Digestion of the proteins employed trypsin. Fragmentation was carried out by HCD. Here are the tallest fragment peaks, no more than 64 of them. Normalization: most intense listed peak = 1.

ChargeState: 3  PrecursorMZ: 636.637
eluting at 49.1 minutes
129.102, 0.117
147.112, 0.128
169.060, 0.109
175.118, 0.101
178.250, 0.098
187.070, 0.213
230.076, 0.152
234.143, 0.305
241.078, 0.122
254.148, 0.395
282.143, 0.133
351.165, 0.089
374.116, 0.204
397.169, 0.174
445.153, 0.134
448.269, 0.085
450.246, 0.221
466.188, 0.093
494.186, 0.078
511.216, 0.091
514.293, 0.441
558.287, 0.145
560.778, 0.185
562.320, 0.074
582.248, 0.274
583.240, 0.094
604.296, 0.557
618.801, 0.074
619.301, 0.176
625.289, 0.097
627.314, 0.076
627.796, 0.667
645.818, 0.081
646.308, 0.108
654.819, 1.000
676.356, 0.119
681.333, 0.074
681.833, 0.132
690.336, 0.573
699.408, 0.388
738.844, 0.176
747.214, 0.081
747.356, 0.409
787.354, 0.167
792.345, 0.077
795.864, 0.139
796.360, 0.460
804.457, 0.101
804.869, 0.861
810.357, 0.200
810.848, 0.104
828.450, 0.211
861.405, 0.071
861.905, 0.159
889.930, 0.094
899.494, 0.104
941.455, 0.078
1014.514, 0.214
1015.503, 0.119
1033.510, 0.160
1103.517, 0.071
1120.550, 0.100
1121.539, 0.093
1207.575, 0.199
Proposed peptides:
1. EGIDNATSSNDKNNTLSK: 99%
Molecular formula: C75H126N24O34; Theoretical neutral mass: 1906.8868 Da; Intensity explained: 60%; Observed mass: 1906.889 Da
Annotated peaks: 129.102 -> y1-H2O | 147.112 -> y1 | 169.060 -> b2-H2O | 187.070 -> b2 | 230.076 -> int. DN | 234.143 -> y2 | 282.143 -> b3-H2O | 397.169 -> b4-H2O | 448.269 -> y4 | 511.216 -> b5-H2O | 560.778 -> y10^2 | 562.320 -> y5 | 582.248 -> b6-H2O | 583.240 -> b6-NH3 | 604.296 -> y11^2 | 645.818 -> y12-H2O^2 | 646.308 -> y12-NH3^2 | 654.819 -> y12^2 | 676.356 -> y6 | 681.333 -> y13-H2O^2 | 681.833 -> y13-NH3^2 | 690.336 -> y13^2 | 738.844 -> y14-NH3^2 | 747.356 -> y14^2 | 795.864 -> y15-H2O^2 | 796.360 -> y15-NH3^2 | 804.457 -> y7 | 804.869 -> y15^2 | 861.405 -> y16^2 | 889.930 -> y17^2 | 1015.503 -> y9-H2O | 1033.510 -> y9 | 1103.517 -> y10-NH3 | 1120.550 -> y10 | 1207.575 -> y11